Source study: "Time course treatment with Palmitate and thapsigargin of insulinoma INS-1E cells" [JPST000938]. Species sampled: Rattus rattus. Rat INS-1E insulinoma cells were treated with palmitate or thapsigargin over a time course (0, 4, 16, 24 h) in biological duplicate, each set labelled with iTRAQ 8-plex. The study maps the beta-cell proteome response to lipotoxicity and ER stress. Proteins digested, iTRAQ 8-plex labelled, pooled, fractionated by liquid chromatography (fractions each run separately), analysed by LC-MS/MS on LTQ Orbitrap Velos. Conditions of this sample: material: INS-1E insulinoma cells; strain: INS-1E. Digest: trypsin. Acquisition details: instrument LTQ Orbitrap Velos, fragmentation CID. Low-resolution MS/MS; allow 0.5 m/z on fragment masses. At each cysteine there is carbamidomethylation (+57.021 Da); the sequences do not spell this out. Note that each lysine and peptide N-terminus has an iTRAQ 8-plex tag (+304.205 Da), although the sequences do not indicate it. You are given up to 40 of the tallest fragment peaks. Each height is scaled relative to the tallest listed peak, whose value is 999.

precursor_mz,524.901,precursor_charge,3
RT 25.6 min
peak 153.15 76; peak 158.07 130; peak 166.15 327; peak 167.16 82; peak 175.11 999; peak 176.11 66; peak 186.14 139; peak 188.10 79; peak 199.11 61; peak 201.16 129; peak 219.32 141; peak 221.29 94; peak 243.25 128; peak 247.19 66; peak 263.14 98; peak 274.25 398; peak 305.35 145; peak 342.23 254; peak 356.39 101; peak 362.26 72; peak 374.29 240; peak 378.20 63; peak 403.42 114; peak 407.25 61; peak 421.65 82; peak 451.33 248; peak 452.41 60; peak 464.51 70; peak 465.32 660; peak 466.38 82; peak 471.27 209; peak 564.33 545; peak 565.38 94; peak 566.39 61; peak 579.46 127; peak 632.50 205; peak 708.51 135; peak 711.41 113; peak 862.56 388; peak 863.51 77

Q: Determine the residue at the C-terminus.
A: R = arginine.

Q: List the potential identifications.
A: CVM[Oxidation]DDDNEVR
Confidence in the match: confident

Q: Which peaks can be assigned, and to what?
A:
ion	m/z
y1-NH3	158.07
y1	175.11
y2	274.25
b3 2+	356.39
y6 2+	374.29
y3	403.42
b1	465.32
b1 isotope	466.38
b5 2+	471.27
b2	564.33
b2 isotope	565.38
y5	632.50
b3	711.41
y7	862.56
y7 isotope	863.51

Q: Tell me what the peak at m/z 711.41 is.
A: Ion b3 is the peak at m/z 711.41: the first 3 residues (CVM), charge 1+.

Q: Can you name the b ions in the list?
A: b1, b2, b3 and b5.